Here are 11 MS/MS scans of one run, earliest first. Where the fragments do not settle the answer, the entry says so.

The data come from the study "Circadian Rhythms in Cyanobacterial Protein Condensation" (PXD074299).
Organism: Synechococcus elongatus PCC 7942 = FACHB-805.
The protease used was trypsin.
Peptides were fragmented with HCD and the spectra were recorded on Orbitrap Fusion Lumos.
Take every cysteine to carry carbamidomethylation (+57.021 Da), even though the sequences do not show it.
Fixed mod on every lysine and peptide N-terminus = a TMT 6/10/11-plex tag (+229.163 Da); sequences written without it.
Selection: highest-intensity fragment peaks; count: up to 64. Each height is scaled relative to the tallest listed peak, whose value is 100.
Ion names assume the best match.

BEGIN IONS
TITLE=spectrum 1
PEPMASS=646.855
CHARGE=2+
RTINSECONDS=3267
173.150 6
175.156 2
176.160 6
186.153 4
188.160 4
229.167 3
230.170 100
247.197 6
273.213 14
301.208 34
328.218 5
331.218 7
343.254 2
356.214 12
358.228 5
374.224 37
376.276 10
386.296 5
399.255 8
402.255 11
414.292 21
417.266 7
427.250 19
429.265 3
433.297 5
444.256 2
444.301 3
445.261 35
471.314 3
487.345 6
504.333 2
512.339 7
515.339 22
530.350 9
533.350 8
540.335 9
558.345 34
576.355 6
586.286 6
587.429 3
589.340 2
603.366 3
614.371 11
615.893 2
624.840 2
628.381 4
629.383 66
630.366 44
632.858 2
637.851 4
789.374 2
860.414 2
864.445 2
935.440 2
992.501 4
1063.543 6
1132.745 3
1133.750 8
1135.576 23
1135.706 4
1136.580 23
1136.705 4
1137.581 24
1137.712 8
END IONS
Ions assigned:
| m/z | ion |
|---|---|
| 376.28 | y1 |
| 504.33 | y2 |
| 992.50 | y7 |
| 301.21 | b1 |
| 789.37 | b6 |
| 273.21 | a1 |
| 637.85 | precursor-H2O++ |
| 230.17 | whole tag |
Peptide: AAADACQK
P(correct): 45%
Alternatives: nothing close

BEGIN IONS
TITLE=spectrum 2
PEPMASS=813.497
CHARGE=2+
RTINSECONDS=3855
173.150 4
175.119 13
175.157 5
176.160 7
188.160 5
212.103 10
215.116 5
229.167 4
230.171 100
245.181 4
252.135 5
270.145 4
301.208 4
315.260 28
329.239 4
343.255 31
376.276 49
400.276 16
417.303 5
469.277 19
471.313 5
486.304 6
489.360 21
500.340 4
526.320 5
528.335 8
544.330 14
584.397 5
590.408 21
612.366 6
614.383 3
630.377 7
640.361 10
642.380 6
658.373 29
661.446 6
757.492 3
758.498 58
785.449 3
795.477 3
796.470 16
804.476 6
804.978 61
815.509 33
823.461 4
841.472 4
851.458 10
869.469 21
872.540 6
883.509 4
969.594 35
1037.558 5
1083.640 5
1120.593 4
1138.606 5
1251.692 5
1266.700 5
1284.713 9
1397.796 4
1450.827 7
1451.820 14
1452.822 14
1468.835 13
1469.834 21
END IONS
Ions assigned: no assignments
Peptide: unassigned

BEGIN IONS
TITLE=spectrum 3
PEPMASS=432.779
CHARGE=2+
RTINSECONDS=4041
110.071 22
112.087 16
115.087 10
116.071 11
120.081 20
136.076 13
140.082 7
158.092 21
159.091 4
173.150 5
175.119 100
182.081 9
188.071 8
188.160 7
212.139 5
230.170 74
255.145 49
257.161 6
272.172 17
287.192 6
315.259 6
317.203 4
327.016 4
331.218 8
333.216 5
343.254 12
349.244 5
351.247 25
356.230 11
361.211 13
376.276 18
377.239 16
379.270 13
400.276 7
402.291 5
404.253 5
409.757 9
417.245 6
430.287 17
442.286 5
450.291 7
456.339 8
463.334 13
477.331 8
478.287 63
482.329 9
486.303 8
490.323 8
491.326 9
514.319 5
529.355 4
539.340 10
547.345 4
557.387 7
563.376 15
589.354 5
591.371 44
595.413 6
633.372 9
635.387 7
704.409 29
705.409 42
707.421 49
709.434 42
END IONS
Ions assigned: no assignments
Peptide: no peptide assigned

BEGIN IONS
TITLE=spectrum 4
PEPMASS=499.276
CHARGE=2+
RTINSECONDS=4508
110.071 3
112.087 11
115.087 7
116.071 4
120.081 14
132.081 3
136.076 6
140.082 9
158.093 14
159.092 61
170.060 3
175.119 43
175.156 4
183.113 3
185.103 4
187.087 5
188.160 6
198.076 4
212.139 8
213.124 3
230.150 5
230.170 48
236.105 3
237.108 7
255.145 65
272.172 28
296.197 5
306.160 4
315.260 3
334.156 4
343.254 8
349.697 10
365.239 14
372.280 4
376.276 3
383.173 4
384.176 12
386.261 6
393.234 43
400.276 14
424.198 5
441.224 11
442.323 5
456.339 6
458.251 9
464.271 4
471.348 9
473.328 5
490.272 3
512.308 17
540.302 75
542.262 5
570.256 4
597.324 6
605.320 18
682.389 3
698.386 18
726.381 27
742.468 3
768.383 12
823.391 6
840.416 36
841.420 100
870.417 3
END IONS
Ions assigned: no assignments
Peptide: no reliable match

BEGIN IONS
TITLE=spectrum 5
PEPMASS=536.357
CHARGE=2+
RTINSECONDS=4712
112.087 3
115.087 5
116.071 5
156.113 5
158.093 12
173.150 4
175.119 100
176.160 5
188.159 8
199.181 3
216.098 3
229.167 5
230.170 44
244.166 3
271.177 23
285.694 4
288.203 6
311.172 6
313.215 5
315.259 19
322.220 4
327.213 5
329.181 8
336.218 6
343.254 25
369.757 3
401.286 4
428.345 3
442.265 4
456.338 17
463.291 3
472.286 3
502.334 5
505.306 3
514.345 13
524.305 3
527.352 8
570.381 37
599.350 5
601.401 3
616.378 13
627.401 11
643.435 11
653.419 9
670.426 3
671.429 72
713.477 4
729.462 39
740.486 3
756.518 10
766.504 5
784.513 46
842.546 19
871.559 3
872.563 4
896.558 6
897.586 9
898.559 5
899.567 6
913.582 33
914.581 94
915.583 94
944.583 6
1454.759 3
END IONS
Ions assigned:
| m/z | ion |
|---|---|
| 175.12 | y1 |
| 288.20 | y2 |
| 401.29 | y3 |
| 502.33 | y4 |
| 616.38 | y5 |
| 729.46 | y6 |
| 343.25 | b1 |
| 456.34 | b2 |
| 570.38 | b3 |
| 671.43 | b4 |
| 784.51 | b5 |
| 158.09 | y1-NH3 |
| 271.18 | y2-NH3 |
| 599.35 | y5-NH3 |
| 653.42 | b4-H2O |
| 766.50 | b5-H2O |
| 315.26 | a1 |
| 428.35 | a2 |
| 643.44 | a4 |
| 756.52 | a5 |
| 527.35 | precursor-H2O++ |
| 216.10 | internal-NT |
| 311.17 | internal-LNT-H2O |
| 329.18 | internal-LNT |
| 442.27 | internal-LNTL |
| 112.09 | R-NH3 immonium |
| 230.17 | whole tag |
Peptide: LLNTLIR
P(correct): 98%
Alternatives: nothing close
Protein: UvrABC system protein A (uvrA, Q31PZ0)
Order taken from the database: none

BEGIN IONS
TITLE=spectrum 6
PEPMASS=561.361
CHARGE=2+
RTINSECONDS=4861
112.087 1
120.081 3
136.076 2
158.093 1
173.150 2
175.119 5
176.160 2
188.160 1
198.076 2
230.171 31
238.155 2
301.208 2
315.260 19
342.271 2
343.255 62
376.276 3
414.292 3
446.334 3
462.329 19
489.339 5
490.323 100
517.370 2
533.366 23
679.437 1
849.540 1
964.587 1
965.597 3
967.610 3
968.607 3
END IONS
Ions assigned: no assignments
Peptide: no peptide assigned

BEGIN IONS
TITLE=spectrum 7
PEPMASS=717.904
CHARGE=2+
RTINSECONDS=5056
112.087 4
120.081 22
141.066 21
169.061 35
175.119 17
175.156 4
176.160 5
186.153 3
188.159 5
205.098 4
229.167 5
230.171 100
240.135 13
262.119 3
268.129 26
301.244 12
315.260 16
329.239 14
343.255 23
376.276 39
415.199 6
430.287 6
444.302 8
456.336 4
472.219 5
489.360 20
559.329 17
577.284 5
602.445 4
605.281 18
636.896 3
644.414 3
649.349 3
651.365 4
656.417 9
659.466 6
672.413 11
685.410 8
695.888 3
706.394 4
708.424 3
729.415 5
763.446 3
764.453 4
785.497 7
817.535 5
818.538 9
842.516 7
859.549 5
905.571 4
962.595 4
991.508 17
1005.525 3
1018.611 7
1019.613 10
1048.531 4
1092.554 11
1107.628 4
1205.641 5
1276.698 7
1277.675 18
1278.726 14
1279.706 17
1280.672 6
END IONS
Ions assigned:
| m/z | ion |
|---|---|
| 175.12 | y1 |
| 991.51 | y9 |
| 1092.55 | y10 |
| 343.26 | b1 |
| 444.30 | b2 |
| 1005.53 | b7 |
| 315.26 | a1 |
| 112.09 | R-NH3 immonium |
| 230.17 | whole tag |
Peptide: ITPGM(ox)LM(ox)AALR
P(correct): 85%
Alternatives: nothing close
Protein: Dihydroxy-acid dehydratase (ilvD, Q31QL1)
Order taken from the database: P3-M7, A8-L10

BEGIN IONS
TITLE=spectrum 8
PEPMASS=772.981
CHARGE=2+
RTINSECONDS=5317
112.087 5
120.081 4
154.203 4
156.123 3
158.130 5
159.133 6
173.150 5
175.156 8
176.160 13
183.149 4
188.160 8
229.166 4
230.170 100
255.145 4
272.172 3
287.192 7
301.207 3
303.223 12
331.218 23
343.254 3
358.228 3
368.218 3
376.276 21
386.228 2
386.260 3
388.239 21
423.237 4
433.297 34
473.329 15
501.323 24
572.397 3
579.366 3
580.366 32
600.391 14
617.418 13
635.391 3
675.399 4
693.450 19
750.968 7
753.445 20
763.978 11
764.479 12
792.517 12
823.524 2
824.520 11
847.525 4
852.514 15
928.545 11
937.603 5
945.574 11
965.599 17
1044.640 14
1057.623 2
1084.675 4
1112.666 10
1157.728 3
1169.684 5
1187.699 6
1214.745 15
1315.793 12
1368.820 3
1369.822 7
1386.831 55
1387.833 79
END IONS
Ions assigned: no assignments
Peptide: unknown

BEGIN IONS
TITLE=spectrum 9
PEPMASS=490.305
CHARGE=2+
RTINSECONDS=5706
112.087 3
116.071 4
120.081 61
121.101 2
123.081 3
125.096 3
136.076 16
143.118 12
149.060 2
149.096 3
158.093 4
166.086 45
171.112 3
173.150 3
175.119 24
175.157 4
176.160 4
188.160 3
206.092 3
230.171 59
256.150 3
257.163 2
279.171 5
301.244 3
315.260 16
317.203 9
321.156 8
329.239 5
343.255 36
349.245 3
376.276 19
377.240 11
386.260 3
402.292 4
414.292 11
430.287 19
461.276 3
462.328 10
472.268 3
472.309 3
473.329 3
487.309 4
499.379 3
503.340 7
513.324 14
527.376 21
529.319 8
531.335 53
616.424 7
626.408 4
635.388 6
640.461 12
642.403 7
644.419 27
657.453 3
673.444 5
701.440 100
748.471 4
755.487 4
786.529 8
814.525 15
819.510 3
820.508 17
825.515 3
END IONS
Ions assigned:
| m/z | ion |
|---|---|
| 166.09 | y1 |
| 279.17 | y2 |
| 317.20 | b1 |
| 430.29 | b2 |
| 531.34 | b3 |
| 644.42 | b4 |
| 701.44 | b5 |
| 814.53 | b6 |
| 513.32 | b3-H2O |
| 626.41 | b4-H2O |
| 402.29 | a2 |
| 503.34 | a3 |
| 616.42 | a4 |
| 673.44 | a5 |
| 786.53 | a6 |
| 143.12 | internal-LG-CO |
| 171.11 | internal-LG |
| 120.08 | F immonium |
| 230.17 | whole tag |
Peptide: SLTLGLF
P(correct): 90%
Alternatives: nothing close
Protein: Cytochrome b6-f complex subunit 4 (petD, Q54710)
Order taken from the database: none

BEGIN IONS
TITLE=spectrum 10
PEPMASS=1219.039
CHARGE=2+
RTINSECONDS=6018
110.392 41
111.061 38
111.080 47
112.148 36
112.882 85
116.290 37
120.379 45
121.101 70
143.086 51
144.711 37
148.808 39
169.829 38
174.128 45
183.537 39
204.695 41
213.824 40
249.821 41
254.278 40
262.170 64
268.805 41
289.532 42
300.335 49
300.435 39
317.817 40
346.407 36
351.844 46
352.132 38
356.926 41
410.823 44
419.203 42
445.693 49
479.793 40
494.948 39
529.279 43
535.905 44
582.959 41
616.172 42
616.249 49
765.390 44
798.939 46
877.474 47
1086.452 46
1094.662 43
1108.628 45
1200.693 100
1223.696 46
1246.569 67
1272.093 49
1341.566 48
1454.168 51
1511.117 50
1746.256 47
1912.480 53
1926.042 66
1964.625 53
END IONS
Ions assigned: no assignments
Peptide: no peptide assigned

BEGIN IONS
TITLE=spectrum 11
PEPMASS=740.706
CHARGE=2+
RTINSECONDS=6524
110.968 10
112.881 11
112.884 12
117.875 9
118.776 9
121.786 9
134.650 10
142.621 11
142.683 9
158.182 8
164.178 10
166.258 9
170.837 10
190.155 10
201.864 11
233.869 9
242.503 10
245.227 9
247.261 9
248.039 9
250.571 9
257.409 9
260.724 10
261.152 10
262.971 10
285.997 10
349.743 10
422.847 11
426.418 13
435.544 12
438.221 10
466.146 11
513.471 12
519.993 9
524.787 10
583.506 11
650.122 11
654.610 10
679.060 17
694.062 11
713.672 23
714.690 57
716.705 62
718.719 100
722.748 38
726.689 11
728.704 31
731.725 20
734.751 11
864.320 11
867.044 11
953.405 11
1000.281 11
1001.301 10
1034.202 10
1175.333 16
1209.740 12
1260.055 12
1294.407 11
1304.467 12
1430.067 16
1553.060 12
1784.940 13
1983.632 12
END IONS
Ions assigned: no assignments
Peptide: unassigned